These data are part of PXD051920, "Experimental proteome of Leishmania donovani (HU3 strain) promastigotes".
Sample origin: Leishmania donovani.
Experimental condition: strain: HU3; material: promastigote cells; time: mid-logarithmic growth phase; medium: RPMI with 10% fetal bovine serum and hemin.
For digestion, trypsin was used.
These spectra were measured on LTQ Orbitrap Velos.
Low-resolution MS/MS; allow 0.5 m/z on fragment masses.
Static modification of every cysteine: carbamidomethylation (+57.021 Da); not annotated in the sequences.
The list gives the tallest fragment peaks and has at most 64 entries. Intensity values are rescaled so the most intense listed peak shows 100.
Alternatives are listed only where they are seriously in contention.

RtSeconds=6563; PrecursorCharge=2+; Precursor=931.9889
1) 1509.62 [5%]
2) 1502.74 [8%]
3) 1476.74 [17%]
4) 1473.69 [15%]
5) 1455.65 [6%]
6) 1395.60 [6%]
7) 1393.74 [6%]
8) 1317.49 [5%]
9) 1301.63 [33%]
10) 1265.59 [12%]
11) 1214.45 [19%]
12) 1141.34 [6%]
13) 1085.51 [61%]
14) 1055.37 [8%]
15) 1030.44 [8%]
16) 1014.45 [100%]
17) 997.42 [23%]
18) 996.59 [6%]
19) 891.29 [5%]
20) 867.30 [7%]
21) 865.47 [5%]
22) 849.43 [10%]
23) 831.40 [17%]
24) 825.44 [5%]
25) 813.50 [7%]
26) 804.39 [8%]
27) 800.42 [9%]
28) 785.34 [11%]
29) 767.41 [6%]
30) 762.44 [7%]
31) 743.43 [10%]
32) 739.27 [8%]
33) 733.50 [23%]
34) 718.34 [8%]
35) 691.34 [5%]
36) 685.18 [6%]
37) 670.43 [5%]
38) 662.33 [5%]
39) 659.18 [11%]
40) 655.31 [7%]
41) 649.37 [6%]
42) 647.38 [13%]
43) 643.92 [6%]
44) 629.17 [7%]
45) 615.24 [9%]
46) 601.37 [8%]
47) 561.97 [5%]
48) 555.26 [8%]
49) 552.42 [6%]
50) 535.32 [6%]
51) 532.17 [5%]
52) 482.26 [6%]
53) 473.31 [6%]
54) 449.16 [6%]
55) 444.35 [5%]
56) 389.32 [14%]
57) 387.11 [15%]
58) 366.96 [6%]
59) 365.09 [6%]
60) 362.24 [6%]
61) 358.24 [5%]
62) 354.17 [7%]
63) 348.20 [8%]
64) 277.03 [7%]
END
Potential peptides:
  YLIATSEAPIAAYHTNK (99%)
PTMs: none; Molecular formula: C85H131N21O26; Calculated mass: 1861.9574 Da; Mass error: +3.1 ppm; Bond coverage: 9 of 16; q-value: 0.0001; Protein match: serine--tRNA ligase (CGC20_30630, A0A3S5H6H8); Protein's organism: Leishmania donovani; Order taken from the database: Y1-L2, A4-T5, P9-I10, Y13-K17
Identified fragments: 277.03 is b2; 482.26 is y4-17; 649.37 is b6; 662.33 is y5; 733.50 is y6; 804.39 is y7; 831.40 is b8-18; 849.43 is b8; 996.59 is y9-18; 997.42 is y9-17; 1014.45 is y9; 1085.51 is y10; 1214.45 is y11; 1301.63 is y12; 1455.65 is y14-18; 1473.69 is y14